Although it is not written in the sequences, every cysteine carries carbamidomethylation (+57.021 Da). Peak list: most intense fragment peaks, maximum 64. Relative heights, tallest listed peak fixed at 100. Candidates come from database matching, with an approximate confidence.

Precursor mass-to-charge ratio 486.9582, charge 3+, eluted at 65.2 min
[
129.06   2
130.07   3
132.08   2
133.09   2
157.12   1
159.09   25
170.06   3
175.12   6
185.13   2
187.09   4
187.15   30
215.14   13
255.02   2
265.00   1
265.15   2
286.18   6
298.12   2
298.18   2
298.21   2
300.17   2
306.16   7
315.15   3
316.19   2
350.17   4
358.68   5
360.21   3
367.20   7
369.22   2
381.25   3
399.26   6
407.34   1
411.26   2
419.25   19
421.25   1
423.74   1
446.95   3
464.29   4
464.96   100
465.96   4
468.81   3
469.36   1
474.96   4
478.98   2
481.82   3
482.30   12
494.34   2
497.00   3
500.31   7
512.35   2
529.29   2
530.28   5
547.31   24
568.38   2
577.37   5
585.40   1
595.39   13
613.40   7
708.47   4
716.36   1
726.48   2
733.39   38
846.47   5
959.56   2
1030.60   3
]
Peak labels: 175.12 y1 +R; 306.16 y2 +M; 419.25 y3 +L; 547.31 y4 +Q; 733.39 y5 +W; 367.20 y5^2; 846.47 y6 +I; 423.74 y6^2; 959.56 y7 +L; 1030.60 y8 +A; 215.14 b2 +TL; 316.19 b3 +T; 500.31 b5 +LA; 613.40 b6 +L; 726.48 b7 +I; 529.29 y4-H2O; 530.28 y4-NH3; 716.36 y5-NH3; 358.68 y5-NH3^2; 298.18 b3-H2O; 411.26 b4-H2O; 482.30 b5-H2O; 595.39 b6-H2O; 708.47 b7-H2O; 187.15 a2; 585.40 a6; 185.13 int. LA; 286.18 int. TLA; 298.21 int. LAL; 300.17 int. IW; 315.15 int. WQ; 399.26 int. LTLA; 159.09 imm. W
First choice: TLTLALIWQLMR, very strong, 99%
Error: +6.8 ppm; Backbone bonds with an ion: 10 of 11; Organism: Homo sapiens; Neutral mass: 1457.853 Da

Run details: The sample derives from Homo sapiens. Protease: trypsin. Dissociation method: HCD.